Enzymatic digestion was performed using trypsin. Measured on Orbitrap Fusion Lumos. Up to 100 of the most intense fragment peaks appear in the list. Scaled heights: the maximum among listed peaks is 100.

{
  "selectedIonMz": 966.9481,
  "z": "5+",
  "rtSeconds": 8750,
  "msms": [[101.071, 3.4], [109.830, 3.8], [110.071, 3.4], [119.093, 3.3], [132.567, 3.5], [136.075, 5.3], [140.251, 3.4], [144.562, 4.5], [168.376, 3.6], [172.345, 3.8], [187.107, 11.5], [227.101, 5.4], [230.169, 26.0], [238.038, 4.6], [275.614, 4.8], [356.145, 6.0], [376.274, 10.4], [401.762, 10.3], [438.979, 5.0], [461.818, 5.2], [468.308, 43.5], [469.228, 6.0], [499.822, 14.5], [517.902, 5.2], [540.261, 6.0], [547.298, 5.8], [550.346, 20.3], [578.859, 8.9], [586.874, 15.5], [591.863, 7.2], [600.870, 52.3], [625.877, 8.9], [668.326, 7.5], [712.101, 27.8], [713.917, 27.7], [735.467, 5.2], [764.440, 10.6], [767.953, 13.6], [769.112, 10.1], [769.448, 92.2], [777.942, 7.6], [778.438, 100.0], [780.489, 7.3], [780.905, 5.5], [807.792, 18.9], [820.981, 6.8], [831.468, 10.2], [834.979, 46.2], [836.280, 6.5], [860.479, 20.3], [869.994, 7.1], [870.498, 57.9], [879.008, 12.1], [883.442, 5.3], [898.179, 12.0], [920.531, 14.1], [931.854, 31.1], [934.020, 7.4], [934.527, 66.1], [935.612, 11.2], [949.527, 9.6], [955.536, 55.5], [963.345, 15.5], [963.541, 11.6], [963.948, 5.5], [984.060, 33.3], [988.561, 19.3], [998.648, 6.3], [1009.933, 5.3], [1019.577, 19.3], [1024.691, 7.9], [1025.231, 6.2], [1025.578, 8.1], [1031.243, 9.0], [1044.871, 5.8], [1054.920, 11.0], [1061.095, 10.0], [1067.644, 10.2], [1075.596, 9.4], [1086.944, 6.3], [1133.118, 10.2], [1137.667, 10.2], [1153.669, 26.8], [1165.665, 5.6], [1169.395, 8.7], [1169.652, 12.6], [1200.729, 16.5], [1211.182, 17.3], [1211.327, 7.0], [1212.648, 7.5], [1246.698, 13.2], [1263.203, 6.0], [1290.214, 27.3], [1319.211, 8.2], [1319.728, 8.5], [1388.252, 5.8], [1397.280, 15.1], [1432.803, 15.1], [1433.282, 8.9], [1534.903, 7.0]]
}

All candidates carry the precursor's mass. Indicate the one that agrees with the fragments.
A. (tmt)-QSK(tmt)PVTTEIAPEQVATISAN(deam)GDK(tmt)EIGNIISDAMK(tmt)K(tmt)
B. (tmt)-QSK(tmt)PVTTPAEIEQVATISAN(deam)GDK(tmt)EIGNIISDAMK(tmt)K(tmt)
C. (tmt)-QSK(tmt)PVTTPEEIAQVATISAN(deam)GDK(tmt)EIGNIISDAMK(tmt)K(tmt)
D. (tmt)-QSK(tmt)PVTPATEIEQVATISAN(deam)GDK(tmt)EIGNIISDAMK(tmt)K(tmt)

C - (tmt)-QSK(tmt)PVTTPEEIAQVATISAN(deam)GDK(tmt)EIGNIISDAMK(tmt)K(tmt). b and y ion matches: 35 for A, 35 for B, 38 for C and 33 for D.

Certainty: 95%
Identified fragments: imm(Q) at 101.071 | int. PE at 227.101 | cleaved tag at 230.169 | int. PEE at 356.145 | y1 at 376.274 | b3²⁺ at 401.762 | y4²⁺ at 468.308 | int. PEEI at 469.228 | b5²⁺ at 499.822 | int. PEEIA at 540.261 | b6²⁺ at 550.346 | b7-H2O²⁺ at 591.863 | b7²⁺ at 600.870 | y7²⁺ at 625.877 | int. PEEIAQ at 668.326 | y13³⁺ at 712.101 | b9²⁺ at 713.917 | y10²⁺ at 767.953 | y15³⁺ at 769.448 | b10²⁺ at 778.438 | y16³⁺ at 807.792 | y17³⁺ at 831.468 | b11²⁺ at 834.979 | y18³⁺ at 860.479 | b12²⁺ at 870.498 | y19³⁺ at 898.179 | y20³⁺ at 931.854 | b13²⁺ at 934.527 | y4 at 935.612 | y21³⁺ at 955.536 | p-H2O⁵⁺ at 963.345 | p-NH3⁵⁺ at 963.541 | b14²⁺ at 984.060 | y22³⁺ at 988.561 | b15²⁺ at 1019.577 | y23³⁺ at 1031.243 | y24³⁺ at 1054.920 | b16-H2O²⁺ at 1061.095 | y13²⁺ at 1067.644 | y6 at 1137.667 | y15²⁺ at 1153.669 | b7 at 1200.729 | y16²⁺ at 1211.182 | y17²⁺ at 1246.698 | b20²⁺ at 1263.203 | y18²⁺ at 1290.214 | y20²⁺ at 1397.280 | y21²⁺ at 1432.803 | y10 at 1534.903